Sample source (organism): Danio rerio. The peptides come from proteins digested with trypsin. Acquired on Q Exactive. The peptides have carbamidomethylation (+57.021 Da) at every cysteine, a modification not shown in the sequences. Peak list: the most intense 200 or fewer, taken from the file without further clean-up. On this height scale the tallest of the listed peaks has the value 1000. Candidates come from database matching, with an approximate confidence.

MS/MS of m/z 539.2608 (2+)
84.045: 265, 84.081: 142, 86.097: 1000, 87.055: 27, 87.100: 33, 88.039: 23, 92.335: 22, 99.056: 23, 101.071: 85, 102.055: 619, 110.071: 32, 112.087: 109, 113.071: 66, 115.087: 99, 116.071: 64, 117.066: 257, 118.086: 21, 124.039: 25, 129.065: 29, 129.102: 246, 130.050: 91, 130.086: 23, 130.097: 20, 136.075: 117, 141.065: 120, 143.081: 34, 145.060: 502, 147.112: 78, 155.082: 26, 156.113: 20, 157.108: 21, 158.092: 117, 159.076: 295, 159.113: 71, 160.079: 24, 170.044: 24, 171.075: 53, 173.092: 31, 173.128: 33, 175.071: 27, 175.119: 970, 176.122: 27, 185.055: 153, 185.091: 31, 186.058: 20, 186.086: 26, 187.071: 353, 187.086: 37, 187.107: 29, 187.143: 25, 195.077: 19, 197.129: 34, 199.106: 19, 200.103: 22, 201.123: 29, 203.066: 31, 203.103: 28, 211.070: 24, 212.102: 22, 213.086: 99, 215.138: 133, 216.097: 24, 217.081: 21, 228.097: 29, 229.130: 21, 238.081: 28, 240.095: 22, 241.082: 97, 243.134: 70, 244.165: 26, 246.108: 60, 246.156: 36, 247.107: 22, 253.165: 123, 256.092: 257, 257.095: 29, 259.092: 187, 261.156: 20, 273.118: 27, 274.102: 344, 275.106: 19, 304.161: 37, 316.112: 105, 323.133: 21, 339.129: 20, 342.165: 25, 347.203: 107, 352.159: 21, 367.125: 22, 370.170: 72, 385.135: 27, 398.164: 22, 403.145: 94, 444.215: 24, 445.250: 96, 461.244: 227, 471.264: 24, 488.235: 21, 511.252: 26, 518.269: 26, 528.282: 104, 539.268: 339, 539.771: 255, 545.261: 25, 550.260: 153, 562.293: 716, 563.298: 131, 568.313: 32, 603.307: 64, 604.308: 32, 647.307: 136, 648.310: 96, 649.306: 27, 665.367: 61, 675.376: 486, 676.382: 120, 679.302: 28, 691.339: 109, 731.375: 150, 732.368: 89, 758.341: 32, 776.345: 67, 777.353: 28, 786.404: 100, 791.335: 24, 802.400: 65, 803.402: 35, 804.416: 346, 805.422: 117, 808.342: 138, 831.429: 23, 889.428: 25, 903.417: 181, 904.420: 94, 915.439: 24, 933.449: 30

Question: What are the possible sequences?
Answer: SGEELTNTAR
Estimated probability: 99%

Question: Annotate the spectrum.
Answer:
84.045,Imm-E-H2O
86.097,Imm-L/I
87.055,Imm-N
87.100,Imm-L/I isotope
102.055,Imm-E
112.087,Imm-R-NH3
117.066,a2
145.060,b2
155.082,internal TA-H2O
157.108,y1-H2O
158.092,y1-NH3
159.076,internal GE-CO
160.079,internal GE-CO isotope
173.092,internal TA
175.119,y1
176.122,y1 isotope
187.071,internal GE
187.143,internal LT-CO
197.129,internal LT-H2O
215.138,internal LT
216.097,internal TN
229.130,y2-NH3
241.082,internal EE-H2O
243.134,internal EL
246.108,a3
246.156,y2
256.092,b3-H2O
257.095,b3-H2O isotope
259.092,internal EE
274.102,b3
275.106,b3 isotope
316.112,internal GEE
347.203,y3
385.135,b4-H2O
403.145,b4
444.215,y4-NH3
461.244,y4
545.261,y5-NH3
562.293,y5
563.298,y5 isotope
675.376,y6
676.382,y6 isotope
786.404,y7-H2O
804.416,y7
805.422,y7 isotope